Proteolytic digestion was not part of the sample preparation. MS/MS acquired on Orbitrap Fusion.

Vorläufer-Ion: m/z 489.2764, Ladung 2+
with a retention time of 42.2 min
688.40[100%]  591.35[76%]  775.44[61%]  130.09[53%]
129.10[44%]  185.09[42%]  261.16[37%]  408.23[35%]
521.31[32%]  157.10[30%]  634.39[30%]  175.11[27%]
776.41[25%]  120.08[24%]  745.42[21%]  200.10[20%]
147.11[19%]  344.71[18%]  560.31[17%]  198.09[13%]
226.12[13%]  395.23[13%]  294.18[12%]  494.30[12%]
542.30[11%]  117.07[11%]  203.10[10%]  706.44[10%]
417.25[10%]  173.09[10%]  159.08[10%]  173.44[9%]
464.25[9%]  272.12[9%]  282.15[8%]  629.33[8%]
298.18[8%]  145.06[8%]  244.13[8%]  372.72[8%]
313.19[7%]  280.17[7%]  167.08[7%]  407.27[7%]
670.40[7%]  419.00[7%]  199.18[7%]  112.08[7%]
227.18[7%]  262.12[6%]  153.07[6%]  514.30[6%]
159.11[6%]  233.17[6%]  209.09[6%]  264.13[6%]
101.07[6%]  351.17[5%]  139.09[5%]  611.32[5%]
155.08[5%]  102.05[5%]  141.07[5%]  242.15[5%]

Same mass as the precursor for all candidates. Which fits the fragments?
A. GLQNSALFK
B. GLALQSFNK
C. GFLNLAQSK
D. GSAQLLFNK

D fits best.

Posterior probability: 99%
Ion assignments:
imm. Q 101.07
a2 117.07
imm. F 120.08
y1-H2O 129.10
y1-NH3 130.09
b2 145.06
y1 147.11
b3-H2O 198.09
y2-NH3 244.13
y2 261.16
internal AQL 313.19
y3 408.23
y7++ 417.25
y4 521.31
y5 634.39
y6-NH3 745.42